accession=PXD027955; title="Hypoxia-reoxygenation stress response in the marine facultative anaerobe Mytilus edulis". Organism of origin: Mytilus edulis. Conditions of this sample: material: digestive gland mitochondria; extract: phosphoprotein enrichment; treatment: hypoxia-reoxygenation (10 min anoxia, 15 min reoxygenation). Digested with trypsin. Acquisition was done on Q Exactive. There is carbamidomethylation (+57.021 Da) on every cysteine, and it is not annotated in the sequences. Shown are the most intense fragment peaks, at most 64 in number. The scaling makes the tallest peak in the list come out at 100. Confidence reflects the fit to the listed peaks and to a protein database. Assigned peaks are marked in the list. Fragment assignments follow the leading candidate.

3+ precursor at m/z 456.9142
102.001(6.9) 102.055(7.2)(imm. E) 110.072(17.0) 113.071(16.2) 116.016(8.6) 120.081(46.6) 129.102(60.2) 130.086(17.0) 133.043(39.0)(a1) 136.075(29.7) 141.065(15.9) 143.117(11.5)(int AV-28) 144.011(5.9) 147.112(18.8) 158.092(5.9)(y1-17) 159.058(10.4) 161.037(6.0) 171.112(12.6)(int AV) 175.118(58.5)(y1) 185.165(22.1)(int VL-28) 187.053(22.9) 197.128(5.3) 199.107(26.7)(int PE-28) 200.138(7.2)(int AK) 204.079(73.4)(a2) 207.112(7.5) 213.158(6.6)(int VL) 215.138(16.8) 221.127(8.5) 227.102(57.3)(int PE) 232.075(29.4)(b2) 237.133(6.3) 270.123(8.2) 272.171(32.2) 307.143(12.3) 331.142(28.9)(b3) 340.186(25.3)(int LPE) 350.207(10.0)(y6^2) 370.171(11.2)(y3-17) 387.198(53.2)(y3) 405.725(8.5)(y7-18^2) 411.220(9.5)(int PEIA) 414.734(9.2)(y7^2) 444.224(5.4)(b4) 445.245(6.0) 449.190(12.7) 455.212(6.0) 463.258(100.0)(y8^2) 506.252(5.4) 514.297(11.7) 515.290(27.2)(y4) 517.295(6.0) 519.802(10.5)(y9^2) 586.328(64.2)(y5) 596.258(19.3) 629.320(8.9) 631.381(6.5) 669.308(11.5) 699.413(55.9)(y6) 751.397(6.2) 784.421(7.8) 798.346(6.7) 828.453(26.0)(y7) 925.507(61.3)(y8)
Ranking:
1) CAVLPEIAKPDR	near certain
Mods: only the fixed ones
Calculated monoisotopic mass: 1367.7231 Da
Precursor error: -1.7 ppm
Matched intensity: 64%
Bonds covered: 9 of 11
Species: Mytilus edulis
Cleavage: one end was not made by the enzyme